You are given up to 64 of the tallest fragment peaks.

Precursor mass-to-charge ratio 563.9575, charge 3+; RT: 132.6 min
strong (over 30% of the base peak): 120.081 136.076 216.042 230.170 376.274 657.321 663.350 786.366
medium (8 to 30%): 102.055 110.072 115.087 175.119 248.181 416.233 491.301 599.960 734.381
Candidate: [TMT6plex]-Y[Phospho]LAEVAAGDDK[TMT6plex]
P(correct): 99%
Mods: a TMT 6/10/11-plex tag on the N-terminus, phosphorylation on Y1 and a TMT 6/10/11-plex tag on K11; Calculated monoisotopic mass: 1688.8428 Da; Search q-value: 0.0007; Taxon: Mus musculus
Peak annotations:
immonium E	102.055
immonium Y	136.076
immonium Y(ph)	216.042
tag ion	230.170
y1	376.274
y2	491.301
b3	657.321
y4	663.350
y5	734.381
b4	786.366

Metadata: Sample origin: Mus musculus. Sample details: method: TMT labelled, phosphopeptide enrichment, LC-MS/MS; extract: phosphotyrosine enrichment. Proteolysis was carried out with trypsin. The fragmentation method was HCD.